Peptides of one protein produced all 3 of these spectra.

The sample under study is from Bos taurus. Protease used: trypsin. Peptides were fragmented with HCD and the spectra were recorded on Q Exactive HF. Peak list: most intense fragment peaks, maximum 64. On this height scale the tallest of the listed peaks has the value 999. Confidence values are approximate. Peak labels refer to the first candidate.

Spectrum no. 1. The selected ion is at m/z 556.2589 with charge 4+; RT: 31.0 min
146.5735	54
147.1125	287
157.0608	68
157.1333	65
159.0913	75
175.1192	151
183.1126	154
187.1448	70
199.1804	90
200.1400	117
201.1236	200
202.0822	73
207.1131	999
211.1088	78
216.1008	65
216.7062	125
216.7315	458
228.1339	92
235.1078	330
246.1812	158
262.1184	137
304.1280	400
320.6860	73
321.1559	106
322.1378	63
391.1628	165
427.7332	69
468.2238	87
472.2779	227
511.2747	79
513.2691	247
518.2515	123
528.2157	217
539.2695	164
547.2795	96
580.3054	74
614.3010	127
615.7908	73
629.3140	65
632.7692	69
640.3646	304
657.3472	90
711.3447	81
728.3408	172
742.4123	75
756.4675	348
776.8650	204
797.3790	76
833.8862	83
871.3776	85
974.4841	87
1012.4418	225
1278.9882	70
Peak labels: y1 at 147.1125, y5 at 657.3472, y8 2+ at 513.2691, y10 2+ at 614.3010, y12 2+ at 728.3408, y13 2+ at 776.8650, y13 3+ at 518.2515, y14 2+ at 833.8862, b2 at 235.1078, b3 at 322.1378, b3-H2O at 304.1280, b4-H2O at 391.1628, b16-H2O 2+ at 871.3776, a2 at 207.1131, internal FN at 262.1184
Top candidate: AYSSFNPPMSDPDRPPC(+57.02)RK
Confidence: 0.99

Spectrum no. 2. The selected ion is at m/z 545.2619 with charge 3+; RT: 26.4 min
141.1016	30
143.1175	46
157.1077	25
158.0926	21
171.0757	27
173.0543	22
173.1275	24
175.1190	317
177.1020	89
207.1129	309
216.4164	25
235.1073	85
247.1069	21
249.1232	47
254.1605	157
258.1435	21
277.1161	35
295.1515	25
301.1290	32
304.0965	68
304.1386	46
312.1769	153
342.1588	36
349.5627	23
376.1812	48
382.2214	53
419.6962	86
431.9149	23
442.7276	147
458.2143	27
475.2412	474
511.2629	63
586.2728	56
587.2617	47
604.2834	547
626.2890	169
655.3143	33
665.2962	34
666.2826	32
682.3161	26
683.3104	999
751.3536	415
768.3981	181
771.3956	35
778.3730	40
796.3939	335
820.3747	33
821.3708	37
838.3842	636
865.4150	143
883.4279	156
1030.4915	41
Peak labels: y1 at 175.1190, y2 at 312.1769, y3 at 475.2412, y4 at 604.2834, y5 at 751.3536, y5 2+ at 376.1812, y6 at 838.3842, y6 2+ at 419.6962, b2 at 254.1605, b3 at 382.2214, b4 at 511.2629, b5 at 626.2890, b6 at 683.3104, b6 2+ at 342.1588, b7 at 796.3939, b8 at 883.4279, b9 at 1030.4915, y1-H2O at 157.1077, y1-NH3 at 158.0926, y2-NH3 at 295.1515, y3-NH3 at 458.2143, y4-H2O at 586.2728, y4-NH3 at 587.2617, y6-H2O at 820.3747, b6-H2O at 665.2962, b6-NH3 at 666.2826, b8-H2O at 865.4150, a6 at 655.3143, a7 at 768.3981, internal DG at 173.0543, internal SF-CO at 207.1129, internal SF at 235.1073, internal FE-CO at 249.1232, internal GIS at 258.1435, internal FE at 277.1161, internal YH at 301.1290
Top candidate: RPQEDGISFEYHR
Confidence: 0.99

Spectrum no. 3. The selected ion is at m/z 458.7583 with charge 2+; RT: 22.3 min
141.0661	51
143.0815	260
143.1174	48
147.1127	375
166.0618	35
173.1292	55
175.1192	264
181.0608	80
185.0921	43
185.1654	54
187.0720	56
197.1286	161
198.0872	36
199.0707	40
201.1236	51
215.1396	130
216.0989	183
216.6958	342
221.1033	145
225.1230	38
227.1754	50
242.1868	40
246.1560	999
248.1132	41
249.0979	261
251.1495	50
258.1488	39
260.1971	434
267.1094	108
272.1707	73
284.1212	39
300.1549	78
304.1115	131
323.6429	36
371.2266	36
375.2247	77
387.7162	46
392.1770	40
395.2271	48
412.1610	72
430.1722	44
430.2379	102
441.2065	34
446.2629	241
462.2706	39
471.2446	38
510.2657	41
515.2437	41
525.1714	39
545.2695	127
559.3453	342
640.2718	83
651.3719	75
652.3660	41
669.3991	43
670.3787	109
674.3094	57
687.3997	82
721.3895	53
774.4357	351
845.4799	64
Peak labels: y1 at 147.1127, y2 at 260.1971, y4 at 446.2629, y5 at 559.3453, y6 at 687.3997, y7 at 774.4357, y8 at 845.4799, b2 at 143.0815, y2-H2O at 242.1868, y3-H2O at 371.2266, y6-H2O at 669.3991, y6-NH3 at 670.3787, b6-H2O at 510.2657, internal LGE at 300.1549
Top candidate: AASQLGELK
Confidence: 0.99

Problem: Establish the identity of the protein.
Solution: Carboxypeptidase E (CPE, P04836).

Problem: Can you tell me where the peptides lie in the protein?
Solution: RPQEDGISFEYHR (42-54), AASQLGELK (164-172), AYSSFNPPMSDPDRPPCRK (283-301).

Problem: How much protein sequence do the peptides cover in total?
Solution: The sequence coverage is 41 of 475 residues, equal to 9%.